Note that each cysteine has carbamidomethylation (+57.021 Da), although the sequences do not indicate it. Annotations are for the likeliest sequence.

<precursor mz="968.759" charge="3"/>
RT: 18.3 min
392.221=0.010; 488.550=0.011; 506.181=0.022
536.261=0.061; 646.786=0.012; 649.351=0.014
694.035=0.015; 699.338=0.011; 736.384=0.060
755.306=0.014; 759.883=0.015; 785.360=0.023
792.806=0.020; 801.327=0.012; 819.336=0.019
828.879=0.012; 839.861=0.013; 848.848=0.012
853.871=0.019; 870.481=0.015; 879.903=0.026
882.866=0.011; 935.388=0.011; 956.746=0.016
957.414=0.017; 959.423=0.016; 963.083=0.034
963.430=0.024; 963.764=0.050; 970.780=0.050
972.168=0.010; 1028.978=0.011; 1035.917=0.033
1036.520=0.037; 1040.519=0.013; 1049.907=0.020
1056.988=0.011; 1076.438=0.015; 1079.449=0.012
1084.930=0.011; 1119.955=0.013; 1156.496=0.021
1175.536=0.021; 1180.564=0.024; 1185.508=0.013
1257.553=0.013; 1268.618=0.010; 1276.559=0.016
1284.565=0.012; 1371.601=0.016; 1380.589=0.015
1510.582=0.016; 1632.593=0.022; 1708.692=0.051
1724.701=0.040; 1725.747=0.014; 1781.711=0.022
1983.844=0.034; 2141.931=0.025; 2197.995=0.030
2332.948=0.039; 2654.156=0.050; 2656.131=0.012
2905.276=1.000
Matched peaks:
506.181 b5-NH3
536.261 y6
649.351 y7
736.384 y8
755.306 b16++
785.360 y17++
819.336 b17++
828.879 y18++
882.866 b19-NH3++
963.083 p-NH3+++
1036.520 y11
1076.438 b11
1084.930 b23++
1119.955 b24-NH3++
1180.564 y13
1724.701 b18
1781.711 b19
2654.156 y29
Proposed sequence: YSSANANSGSHATSSSQSGSNSVSLGSSASK (confidence 0.90)
Mods: none
Theoretical neutral mass: 2903.2765 Da
Explained intensity: 21%
Backbone bonds with an ion: 12 of 30
Protein: Fibroin 2A (A0A8K1SRZ6)
Neutral mass: 2903.255 Da
Specificity: one end was not made by the enzyme
Residues the ladder does not order: Y1-S2, S3-H11, A12-T13, N21-V23, G26-K31

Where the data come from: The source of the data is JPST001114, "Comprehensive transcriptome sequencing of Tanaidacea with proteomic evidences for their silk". The sample was taken from Zeuxo ezoensis. Digested with trypsin. Mass spectrometer: timsTOF Pro.